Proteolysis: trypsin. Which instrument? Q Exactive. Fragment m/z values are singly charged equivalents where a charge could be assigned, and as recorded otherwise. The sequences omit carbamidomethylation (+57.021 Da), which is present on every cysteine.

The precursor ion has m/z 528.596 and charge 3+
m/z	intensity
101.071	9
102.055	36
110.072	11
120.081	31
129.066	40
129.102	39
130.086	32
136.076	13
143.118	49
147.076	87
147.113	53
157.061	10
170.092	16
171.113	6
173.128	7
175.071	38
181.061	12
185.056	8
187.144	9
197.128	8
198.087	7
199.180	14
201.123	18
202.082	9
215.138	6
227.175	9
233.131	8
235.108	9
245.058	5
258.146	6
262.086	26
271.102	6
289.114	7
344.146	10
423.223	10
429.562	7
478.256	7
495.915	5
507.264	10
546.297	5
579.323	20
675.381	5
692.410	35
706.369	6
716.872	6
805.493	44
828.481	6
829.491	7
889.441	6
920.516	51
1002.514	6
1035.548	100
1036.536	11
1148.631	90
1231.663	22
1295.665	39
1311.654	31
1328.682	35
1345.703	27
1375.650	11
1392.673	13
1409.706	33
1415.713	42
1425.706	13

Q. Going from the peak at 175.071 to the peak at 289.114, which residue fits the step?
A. The two peaks differ by 114.043; this matches asparagine (N), residue mass 114.043.

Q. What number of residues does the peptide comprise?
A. Peptide length = 13 residues.

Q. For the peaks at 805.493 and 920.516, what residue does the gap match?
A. The spacing comes out at 115.023. That corresponds to aspartate (D), residue mass 115.027.

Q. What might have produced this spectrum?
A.
1. SSNM(+15.99)LDDILRFEK	confident

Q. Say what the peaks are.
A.
102.06 → Imm-E
120.08 → Imm-F
129.10 → y1-H2O
130.09 → y1-NH3
147.08 → a2
147.11 → y1
157.06 → b2-H2O
175.07 → b2
199.18 → internal IL-CO
202.08 → internal SN
227.18 → internal IL
258.15 → y2-H2O
262.09 → internal NM(+15.99)
271.10 → b3-H2O
289.11 → b3
344.15 → internal LDD
423.22 → y3
507.26 → precursor-CH4SO+++
579.32 → y4
675.38 → y5-NH3
692.41 → y5
805.49 → y6
920.52 → y7
1035.55 → y8
1148.63 → y9
1231.66 → y10-CH4SO
1295.67 → y10
1345.70 → y11-CH4SO
1392.67 → y11-NH3
1409.71 → y11

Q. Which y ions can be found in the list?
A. y1, y3, y4, y5, y6, y7, y8, y9, y10 and y11.